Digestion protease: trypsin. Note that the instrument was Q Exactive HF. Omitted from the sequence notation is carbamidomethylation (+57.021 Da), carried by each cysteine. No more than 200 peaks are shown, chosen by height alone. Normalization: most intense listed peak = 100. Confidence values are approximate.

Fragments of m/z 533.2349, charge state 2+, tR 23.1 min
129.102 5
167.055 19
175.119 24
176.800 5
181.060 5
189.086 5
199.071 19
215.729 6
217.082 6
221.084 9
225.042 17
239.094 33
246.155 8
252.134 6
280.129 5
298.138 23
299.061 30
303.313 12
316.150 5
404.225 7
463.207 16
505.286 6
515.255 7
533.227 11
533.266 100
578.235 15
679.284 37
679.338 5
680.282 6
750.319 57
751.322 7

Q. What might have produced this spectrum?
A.
1) ESVATDCQR (99%)

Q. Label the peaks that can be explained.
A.
750.319  y6
679.284  y5
175.119  y1
298.138  b3-H2O
199.071  b2-H2O
463.207  y3
578.235  y4
751.322  y6 isotope
680.282  y5 isotope
217.082  b2
189.086  a2
316.150  b3

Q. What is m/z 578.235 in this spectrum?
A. Peak m/z 578.235 -> y4: the last 4 residues (DCQR), charge 1+.